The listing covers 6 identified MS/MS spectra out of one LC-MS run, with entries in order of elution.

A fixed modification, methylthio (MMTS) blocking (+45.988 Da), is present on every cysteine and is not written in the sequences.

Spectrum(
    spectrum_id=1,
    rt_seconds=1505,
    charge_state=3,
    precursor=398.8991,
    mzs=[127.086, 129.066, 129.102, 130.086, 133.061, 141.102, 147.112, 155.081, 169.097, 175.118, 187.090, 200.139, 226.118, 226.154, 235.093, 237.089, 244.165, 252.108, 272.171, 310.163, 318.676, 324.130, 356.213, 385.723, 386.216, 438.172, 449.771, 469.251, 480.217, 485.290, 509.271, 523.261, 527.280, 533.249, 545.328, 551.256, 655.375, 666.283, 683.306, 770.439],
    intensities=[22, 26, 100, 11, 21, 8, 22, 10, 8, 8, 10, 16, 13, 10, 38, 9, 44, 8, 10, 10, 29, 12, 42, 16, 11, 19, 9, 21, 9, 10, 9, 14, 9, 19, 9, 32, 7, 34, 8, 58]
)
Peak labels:
- 147.112: y1
- 244.165: y2
- 545.328: y5
- 770.439: y7
- 385.723: y7 2+
- 449.771: y8 2+
- 485.290: y9 2+
- 356.213: y10 3+
- 129.066: b2
- 226.118: b3
- 129.102: y1-H2O
- 130.086: y1-NH3
- 226.154: y2-H2O
- 655.375: y6-H2O
- 527.280: int. PQSTL
Best hit: AGPAKPQSTLPK - 99%
Mods: none | Matched intensity: 50% | Backbone bonds with an ion: 7 of 11 | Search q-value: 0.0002 | Peptide ends: one end was not made by the enzyme

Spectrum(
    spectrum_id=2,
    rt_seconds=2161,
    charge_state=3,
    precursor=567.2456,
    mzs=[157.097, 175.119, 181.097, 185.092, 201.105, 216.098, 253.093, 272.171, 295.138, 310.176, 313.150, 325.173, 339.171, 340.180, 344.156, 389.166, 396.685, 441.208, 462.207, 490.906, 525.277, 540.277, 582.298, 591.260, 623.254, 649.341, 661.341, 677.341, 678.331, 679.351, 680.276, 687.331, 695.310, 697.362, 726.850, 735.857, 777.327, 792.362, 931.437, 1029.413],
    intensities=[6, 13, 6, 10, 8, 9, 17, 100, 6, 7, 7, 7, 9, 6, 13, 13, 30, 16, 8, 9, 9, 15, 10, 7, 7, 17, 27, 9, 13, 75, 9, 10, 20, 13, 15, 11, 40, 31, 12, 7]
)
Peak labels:
- 175.119: y1
- 272.171: y2
- 623.254: y5
- 680.276: y6
- 777.327: y7
- 389.166: y7 2+
- 1029.413: y9
- 462.207: b8 2+
- 525.277: y5-H3PO4
- 582.298: y6-H3PO4
- 679.351: y7-H3PO4
- 340.180: y7-H3PO4 2+
- 931.437: y9-H3PO4
- 687.331: y13-H3PO4 2+
- 735.857: y14-H3PO4 2+
- 201.105: a2
- 157.097: int. PS-CO
- 185.092: int. PS
- 216.098: int. SQ
- 253.093: int. HD
- 295.138: int. PSQ-H2O
- 313.150: int. PSQ
- 344.156: int. SQQ
- 441.208: int. PSQQ
- 540.277: int. PSQQV
Best hit: MPSQQVHDPGPSS[Phospho]PR - 90%; MPSQQVHDPGPS[Phospho]SPR - 10%
Mods: phosphorylation on S13 | Matched intensity: 67% | Backbone bonds with an ion: 6 of 14 | Taxon: Marchantia polymorpha

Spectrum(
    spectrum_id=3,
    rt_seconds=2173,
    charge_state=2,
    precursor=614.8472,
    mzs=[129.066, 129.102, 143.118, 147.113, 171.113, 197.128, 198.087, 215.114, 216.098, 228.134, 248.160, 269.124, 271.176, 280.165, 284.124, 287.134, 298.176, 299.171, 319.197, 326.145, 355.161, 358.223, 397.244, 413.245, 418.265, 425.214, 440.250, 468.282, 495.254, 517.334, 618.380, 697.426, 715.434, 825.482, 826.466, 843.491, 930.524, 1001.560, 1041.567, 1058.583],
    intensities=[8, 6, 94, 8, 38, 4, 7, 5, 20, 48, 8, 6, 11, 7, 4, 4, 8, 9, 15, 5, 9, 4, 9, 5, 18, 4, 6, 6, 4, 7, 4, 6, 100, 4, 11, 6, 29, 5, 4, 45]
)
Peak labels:
- 147.113: y1
- 248.160: y2
- 319.197: y3
- 418.265: y4
- 517.334: y5
- 618.380: y6
- 715.434: y7
- 358.223: y7 2+
- 843.491: y8
- 930.524: y9
- 1001.560: y10
- 1058.583: y11
- 171.113: b2
- 228.134: b3
- 299.171: b4
- 129.102: y1-H2O
- 697.426: y7-H2O
- 825.482: y8-H2O
- 826.466: y8-NH3
- 413.245: y8-H2O 2+
- 143.118: a2
- 271.176: a4
- 129.066: int. GA
- 198.087: int. SQ-H2O
- 216.098: int. SQ
- 269.124: int. ASQ-H2O
- 280.165: int. PTV-H2O
- 287.134: int. ASQ
- 298.176: int. PTV
- 397.244: int. PTVV
- 468.282: int. PTVVA
Best hit: AVGASQPTVVATK - 99%
Mods: none | Matched intensity: 92% | Backbone bonds with an ion: 11 of 12 | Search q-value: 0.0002 | Peptide ends: one end was not made by the enzyme

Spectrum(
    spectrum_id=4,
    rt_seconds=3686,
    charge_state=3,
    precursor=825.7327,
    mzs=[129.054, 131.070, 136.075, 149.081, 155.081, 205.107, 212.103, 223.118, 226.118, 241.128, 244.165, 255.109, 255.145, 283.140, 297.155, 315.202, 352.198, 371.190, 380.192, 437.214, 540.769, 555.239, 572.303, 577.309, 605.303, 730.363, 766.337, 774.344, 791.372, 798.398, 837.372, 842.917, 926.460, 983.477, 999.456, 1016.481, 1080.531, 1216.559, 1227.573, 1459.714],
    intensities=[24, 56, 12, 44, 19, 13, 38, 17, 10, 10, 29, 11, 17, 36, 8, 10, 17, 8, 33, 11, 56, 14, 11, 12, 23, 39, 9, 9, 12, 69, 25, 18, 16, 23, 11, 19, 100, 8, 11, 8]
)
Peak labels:
- 244.165: y2
- 315.202: y3
- 572.303: y6
- 798.398: y8
- 926.460: y10
- 983.477: y11
- 1080.531: y12
- 540.769: y12 2+
- 1459.714: y17
- 730.363: y17 2+
- 842.917: y20 2+
- 791.372: b7
- 1016.481: b10
- 1227.573: b13
- 255.109: b3-H2O
- 774.344: b7-NH3
- 999.456: b10-NH3
- 155.081: int. PG
- 212.103: int. PGG
- 226.118: int. QP
- 283.140: int. QPG
- 380.192: int. PGAPG
- 437.214: int. PGAPGG
- 555.239: int. PEGAEA
- 136.075: imm(Y)
Best hit: GQSLYNQPGAPGGPAPGGAPEGAEAPK - 90%
Mods: none | Matched intensity: 68% | Backbone bonds with an ion: 10 of 26 | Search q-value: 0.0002 | Taxon: Marchantia polymorpha | Peptide ends: one end was not made by the enzyme

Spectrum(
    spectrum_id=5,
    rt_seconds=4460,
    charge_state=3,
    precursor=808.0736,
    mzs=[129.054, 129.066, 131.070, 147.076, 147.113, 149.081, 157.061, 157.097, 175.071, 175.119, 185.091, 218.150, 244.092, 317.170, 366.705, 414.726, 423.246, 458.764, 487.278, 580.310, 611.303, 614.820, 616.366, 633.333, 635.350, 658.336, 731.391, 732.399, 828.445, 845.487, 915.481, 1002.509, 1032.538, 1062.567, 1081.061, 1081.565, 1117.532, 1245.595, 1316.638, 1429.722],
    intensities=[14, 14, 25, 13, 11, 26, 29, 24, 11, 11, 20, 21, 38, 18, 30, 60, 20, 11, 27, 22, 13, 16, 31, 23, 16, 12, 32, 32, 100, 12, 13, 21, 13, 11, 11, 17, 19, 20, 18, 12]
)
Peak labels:
- 147.113: y1
- 218.150: y2
- 616.366: y6
- 731.391: y7
- 828.445: y8
- 414.726: y8 2+
- 915.481: y9
- 1002.509: y10
- 1117.532: y11
- 1245.595: y13
- 1316.638: y14
- 1429.722: y15
- 1032.538: y21 2+
- 1081.061: y22 2+
- 175.071: b2
- 157.061: b2-H2O
- 244.092: b3-H2O
- 580.310: b12-H2O 2+
- 147.076: a2
- 129.066: int. AG
- 157.097: int. SP-CO
- 185.091: int. SP
- 611.303: int. PN[Deamidated]GELV
- 633.333: int. PPTSLH
- 635.350: int. PTSLHV
- 1081.565: y22 2+ iso1
Best hit: SSSPPTSLHVLAGADSSPN[Deamidated]GELVAK - 98%
Mods: deamidation on N19 | Matched intensity: 70% | Backbone bonds with an ion: 14 of 24 | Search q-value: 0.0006

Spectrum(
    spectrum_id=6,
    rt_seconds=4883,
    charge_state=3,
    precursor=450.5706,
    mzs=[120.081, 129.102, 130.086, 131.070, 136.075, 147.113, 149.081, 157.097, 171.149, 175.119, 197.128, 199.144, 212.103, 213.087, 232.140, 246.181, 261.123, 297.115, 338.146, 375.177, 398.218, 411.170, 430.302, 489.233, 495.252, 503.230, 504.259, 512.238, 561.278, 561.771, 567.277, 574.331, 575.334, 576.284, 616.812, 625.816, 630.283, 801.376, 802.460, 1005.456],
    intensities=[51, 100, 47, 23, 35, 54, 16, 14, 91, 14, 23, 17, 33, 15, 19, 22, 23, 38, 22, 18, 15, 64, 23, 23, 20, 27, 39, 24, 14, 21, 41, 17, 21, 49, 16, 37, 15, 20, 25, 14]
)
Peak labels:
- 147.113: y1
- 246.181: y2
- 430.302: y4
- 398.218: y7 2+
- 504.259: y9 2+
- 576.284: y11 2+
- 625.816: y12 2+
- 199.144: b2
- 129.102: y1-H2O
- 130.086: y1-NH3
- 495.252: y9-H2O 2+
- 567.277: y11-H2O 2+
- 616.812: y12-H2O 2+
- 171.149: a2
Best hit: VVGSPDLDVALVK, carrying a calcium ion in place of two protons (+37.947 Da) at an undetermined site - 90%

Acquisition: Organism of origin: Marchantia polymorpha. Enzyme used for proteolysis: trypsin. MS/MS on Orbitrap Exploris 480, fragmentation by HCD.